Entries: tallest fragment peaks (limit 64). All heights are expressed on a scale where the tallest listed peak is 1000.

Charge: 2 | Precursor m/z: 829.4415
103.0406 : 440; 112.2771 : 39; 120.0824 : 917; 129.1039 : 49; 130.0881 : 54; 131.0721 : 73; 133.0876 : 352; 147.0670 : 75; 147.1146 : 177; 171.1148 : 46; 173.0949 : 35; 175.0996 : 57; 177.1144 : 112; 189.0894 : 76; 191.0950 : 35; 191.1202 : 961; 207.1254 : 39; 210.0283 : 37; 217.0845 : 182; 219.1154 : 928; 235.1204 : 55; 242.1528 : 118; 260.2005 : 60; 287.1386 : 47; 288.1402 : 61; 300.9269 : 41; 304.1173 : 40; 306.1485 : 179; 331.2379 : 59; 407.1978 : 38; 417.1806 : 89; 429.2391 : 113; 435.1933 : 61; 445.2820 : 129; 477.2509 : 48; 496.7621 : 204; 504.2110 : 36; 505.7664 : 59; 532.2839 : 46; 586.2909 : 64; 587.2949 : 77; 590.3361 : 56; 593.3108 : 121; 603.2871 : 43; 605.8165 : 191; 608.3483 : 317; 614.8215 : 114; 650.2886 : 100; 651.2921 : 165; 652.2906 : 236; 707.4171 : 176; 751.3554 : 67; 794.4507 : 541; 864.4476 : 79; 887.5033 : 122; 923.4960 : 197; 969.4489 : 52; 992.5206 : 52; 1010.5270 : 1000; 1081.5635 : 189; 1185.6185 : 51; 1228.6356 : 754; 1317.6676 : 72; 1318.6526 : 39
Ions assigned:
y(4) 477.2509
y(5) +I 590.3361
y(8) +PTV 887.5033
y(12) 1317.6676
b(2) +VA 171.1148
b(3) +A 242.1528
y(10)-H2O 1185.6185
y(10)-H2O++ 593.3108
ID: VAAVGGW(ox)NPTVISSQR [35%]

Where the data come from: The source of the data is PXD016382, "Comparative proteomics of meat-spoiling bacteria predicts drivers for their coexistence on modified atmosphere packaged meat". Experimental condition: material: bacterial cells; medium: meat simulation medium; time: exponential growth phase. The peptides result from digestion with trypsin. Note that the data were acquired on Q Exactive HF-X with HCD fragmentation.